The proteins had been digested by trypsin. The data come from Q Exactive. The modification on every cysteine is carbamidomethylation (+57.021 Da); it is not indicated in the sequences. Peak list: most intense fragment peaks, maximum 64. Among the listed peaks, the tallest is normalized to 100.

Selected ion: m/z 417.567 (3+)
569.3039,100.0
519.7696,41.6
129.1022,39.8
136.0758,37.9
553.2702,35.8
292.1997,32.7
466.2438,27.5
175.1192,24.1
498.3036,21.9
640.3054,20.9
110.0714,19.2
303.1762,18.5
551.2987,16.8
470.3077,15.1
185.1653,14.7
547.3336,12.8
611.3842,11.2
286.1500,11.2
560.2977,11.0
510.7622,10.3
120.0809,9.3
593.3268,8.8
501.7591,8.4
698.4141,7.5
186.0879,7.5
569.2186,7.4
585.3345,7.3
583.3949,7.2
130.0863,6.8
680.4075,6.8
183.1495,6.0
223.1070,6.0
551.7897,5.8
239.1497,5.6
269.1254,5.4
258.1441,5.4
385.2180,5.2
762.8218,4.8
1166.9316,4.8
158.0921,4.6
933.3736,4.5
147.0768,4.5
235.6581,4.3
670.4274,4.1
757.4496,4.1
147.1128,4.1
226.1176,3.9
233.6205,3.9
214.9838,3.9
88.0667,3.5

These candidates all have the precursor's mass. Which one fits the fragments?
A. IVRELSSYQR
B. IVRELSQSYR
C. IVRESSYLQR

Candidate A: IVRELSSYQR. Totals of matched b and y ions: 11 for A, 8 for B and 6 for C.

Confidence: secure
Peak assignments:
136.0758 → immonium Y
158.0921 → y1-NH3
175.1192 → y1
185.1653 → a2
233.6205 → y3^2+
286.1500 → y2-NH3
303.1762 → y2
385.2180 → internal VRE
466.2438 → y3
470.3077 → a4
498.3036 → b4
510.7622 → y8-H2O^2+
519.7696 → y8^2+
553.2702 → y4
560.2977 → y9-H2O^2+
569.3039 → y9^2+
583.3949 → a5
611.3842 → b5
640.3054 → y5
670.4274 → a6
680.4075 → b6-H2O
698.4141 → b6